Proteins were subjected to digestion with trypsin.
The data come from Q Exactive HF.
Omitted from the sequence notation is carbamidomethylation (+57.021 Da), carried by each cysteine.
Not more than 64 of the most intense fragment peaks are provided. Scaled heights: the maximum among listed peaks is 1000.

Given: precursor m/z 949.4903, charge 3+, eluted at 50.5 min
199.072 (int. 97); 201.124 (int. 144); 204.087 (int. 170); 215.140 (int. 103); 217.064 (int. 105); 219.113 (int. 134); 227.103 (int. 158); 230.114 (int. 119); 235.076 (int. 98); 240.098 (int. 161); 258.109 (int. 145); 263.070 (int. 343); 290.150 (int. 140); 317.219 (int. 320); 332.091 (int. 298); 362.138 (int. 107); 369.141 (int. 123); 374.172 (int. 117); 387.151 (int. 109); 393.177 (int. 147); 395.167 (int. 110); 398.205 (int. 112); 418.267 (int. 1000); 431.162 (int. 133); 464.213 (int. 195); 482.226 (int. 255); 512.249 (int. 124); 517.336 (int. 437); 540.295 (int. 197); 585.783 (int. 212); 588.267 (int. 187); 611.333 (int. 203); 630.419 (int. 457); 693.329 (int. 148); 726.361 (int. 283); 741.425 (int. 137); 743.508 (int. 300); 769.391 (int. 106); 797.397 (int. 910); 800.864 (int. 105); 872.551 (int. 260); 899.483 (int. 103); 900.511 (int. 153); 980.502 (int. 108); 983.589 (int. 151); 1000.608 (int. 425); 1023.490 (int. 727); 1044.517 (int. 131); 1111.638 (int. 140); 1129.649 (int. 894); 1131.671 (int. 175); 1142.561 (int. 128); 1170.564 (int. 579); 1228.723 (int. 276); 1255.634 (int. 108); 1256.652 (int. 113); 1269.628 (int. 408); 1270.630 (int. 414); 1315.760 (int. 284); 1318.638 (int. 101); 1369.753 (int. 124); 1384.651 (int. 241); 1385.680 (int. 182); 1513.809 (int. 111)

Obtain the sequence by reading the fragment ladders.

For precursor m/z 949.4903 and charge 3+: neutral mass 2845.449 Da.

y series read C-terminus first; origin at water plus a proton (19.018):
y(n) 317.219: +298.201 = a gap of unknown composition
y(n) 418.267: +101.048 = T
y(n) 517.336: +99.069 = V
y(n) 630.419: +113.083 = L/I
y(n) 743.508: +113.089 = L/I
y(n) 872.551: +129.043 = E
y(n) 1000.608: +128.057 = Q
y(n) 1129.649: +129.041 = E
y(n) 1228.723: +99.074 = V
y(n) 1315.760: +87.037 = S
Step from the last y ion to MH+: 1530.70 = a gap of unknown composition

b ladder from the N-terminus, baseline proton = 1.007:
b2 219.113: +218.106 = a gap, perhaps A + F
b3 290.150: +71.037 = A
b5 540.295: +250.145 = a gap, perhaps H + L/I
b6 611.333: +71.038 = A
b7 726.361: +115.028 = D
b8 797.397: +71.036 = A
b10 1023.490: +226.093 = a gap, perhaps E + P
b11 1170.564: +147.074 = F
b12 1269.628: +99.064 = V
b13 1384.651: +115.023 = D

From b 1384.651, y 1315.760 and the neutral mass: 147.05 = M(+15.99)

Sequence with mass gaps: <218.106>A<250.145>ADA<226.093>FVDM(ox)SVEQELLVT<298.201>. L stands for leucine or isoleucine, which have the same mass.

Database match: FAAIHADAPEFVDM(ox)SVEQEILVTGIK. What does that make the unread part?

FA weighs 218.106, for the gap of 218.106.
IH weighs 250.143, for the gap of 250.145.
PE weighs 226.095, for the gap of 226.093.
GIK weighs 298.200, for the gap of 298.201.
Peptide mass: 2845.421 Da (calculated).

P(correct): 99%
Ions assigned:
mz,ion
418.267,y4
797.397,b8
1129.649,y10
1023.490,b10
1170.564,b11
630.419,y6
517.336,y5
1000.608,y9
1270.630,y23-NH3^2
1269.628,b12
263.070,internal DM(ox)
317.219,y3
743.508,y7
1315.760,y12
726.361,b7
1228.723,y11
872.551,y8
1384.651,b13
585.783,b11^2
611.333,b6
540.295,b5
588.267,internal PEFVD
240.098,internal EQ-H2O
227.103,internal PE
983.589,y9-NH3
258.109,internal EQ
201.124,y4-NH3^2
1111.638,y10-H2O
290.150,b3
219.113,b2
1142.561,a11
512.249,b10^2
369.141,internal EQE-H2O
230.114,internal EQ-CO
374.172,internal PEF
1513.809,y14-CH4SO
395.167,internal HADA
387.151,internal EQE
362.138,internal VDM(ox)
217.064,internal M(ox)S-H2O
800.864,b15-H2O^2
235.076,internal M(ox)S